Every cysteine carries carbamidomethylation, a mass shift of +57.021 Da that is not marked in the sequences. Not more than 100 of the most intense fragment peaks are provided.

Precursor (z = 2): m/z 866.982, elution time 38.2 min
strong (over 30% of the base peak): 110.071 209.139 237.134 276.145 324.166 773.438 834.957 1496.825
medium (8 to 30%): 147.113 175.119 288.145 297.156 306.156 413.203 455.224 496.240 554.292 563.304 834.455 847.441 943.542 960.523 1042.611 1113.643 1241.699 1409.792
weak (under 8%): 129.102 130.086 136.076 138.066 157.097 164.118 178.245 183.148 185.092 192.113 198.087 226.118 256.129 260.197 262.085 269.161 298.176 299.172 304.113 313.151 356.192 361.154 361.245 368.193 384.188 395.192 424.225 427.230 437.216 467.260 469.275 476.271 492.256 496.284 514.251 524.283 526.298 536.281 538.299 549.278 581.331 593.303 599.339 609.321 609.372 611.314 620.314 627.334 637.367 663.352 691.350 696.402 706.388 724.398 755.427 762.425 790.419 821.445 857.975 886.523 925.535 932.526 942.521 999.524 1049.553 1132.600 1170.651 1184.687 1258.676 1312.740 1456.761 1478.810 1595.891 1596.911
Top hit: HVSPAGAAVGLPLSDTLK
Certainty: secure
Matched intensity: 72%
Bonds covered: 16 of 17
Observed mass: 1731.949 Da
Explained peaks:
110.071 → immonium H
129.102 → y1-H2O
130.086 → y1-NH3
147.113 → y1
157.097 → int VG
185.092 → int SP
209.139 → a2
226.118 → int PAG
237.134 → b2
256.129 → int SPA
260.197 → y2
297.156 → int PAGA
298.176 → int PLS
299.172 → int GAAV
304.113 → int SDT
306.156 → b3-H2O
313.151 → int SPAG
324.166 → b3
361.245 → y3
368.193 → int PAGAA
413.203 → int PLSD
424.225 → b10 2+
467.260 → int PAGAAV
476.271 → y4
492.256 → b5
514.251 → int PLSDT
549.278 → b6
563.304 → y5
620.314 → b7
627.334 → int PLSDTL
663.352 → a8
691.350 → b8
696.402 → y15-H2O 2+
755.427 → y7-H2O
762.425 → a9
773.438 → y7
790.419 → b9
847.441 → b10
857.975 → precursor-H2O 2+
886.523 → y8
925.535 → y9-H2O
932.526 → a11
942.521 → b11-H2O
943.542 → y9
960.523 → b11
1042.611 → y10
1113.643 → y11
1170.651 → b13
1184.687 → y12
1241.699 → y13
1312.740 → y14
1409.792 → y15
1478.810 → y16-H2O
1496.825 → y16
1595.891 → y17

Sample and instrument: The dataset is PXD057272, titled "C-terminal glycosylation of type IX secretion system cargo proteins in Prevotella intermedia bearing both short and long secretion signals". The material is from Prevotella intermedia ATCC 25611 = DSM 20706. The sample: strain: ATCC 25611; medium: brain-heart infusion and tryptic soy broth with hemin, vitamin K and cysteine; time: 24 h growth. The sample was digested using trypsin. The data come from Orbitrap Fusion Lumos.